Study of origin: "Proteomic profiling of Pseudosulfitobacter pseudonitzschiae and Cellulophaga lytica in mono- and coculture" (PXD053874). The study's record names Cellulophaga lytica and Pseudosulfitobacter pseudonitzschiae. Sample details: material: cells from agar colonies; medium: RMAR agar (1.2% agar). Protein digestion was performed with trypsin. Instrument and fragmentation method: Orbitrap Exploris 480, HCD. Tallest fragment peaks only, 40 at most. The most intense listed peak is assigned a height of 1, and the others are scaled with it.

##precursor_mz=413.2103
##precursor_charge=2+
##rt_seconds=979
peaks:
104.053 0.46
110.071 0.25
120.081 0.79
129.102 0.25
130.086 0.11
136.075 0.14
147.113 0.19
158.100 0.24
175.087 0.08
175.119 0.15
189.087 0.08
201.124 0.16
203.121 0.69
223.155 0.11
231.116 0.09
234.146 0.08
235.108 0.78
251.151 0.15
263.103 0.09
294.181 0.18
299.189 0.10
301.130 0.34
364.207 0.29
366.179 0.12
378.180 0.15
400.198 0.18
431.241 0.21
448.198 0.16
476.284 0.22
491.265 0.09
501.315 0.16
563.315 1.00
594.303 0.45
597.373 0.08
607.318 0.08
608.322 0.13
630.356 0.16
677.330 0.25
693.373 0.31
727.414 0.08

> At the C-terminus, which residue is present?
R, that is, arginine.

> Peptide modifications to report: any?
No modifications to list.

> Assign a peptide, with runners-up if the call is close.
#1 DFSTTVR: 90%

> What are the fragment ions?
ion	m/z
imm F	120.08
y1	175.12
a2	235.11
b2	263.10
y4	476.28
y5	563.32

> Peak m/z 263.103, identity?
At m/z 263.103: b2, corresponding to the first 2 residues (DF), charge 1+.

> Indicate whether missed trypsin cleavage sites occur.
No site was missed.

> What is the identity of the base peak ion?
The peak at m/z 563.315 is assigned to y5, which represents the last 5 residues (STTVR), charge 1+.